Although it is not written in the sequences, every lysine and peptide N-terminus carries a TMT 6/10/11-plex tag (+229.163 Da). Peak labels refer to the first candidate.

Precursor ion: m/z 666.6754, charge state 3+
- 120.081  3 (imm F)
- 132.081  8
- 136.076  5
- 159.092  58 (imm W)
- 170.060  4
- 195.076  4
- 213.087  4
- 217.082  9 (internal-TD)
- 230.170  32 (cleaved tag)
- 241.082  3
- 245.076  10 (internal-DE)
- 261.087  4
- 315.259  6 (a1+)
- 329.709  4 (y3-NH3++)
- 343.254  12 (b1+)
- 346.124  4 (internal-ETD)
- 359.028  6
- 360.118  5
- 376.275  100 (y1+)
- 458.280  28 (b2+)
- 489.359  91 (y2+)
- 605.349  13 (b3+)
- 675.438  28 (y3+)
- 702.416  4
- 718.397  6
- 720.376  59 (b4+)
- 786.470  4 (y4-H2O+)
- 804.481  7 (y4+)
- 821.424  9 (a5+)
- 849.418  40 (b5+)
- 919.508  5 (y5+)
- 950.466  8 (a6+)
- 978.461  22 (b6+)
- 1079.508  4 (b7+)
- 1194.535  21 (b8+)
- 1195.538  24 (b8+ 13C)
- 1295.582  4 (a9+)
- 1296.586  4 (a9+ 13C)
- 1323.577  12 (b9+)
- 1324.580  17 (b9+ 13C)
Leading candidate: LDFDEETDEWLK
Conf.: firm
PTMs: only the fixed ones | Molecular formula: C85[13C]8H138N16[15N]2O30 | Calculated mass: 1997.0035 Da | Matched intensity: 93% | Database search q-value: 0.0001 | Protein's organism: Drosophila melanogaster | Observed mass: 1997.004 Da

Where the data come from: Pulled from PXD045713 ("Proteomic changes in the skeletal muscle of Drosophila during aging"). The analysed material came from Drosophila melanogaster. Sample conditions: run type: fraction series; strain: w1118; material: thorax (skeletal muscle), male; mixed conditions: age 1 week and 8 weeks; fraction: 6. Proteins were digested with trypsin. The measurements used Orbitrap Fusion as the mass spectrometer and HCD for fragmentation.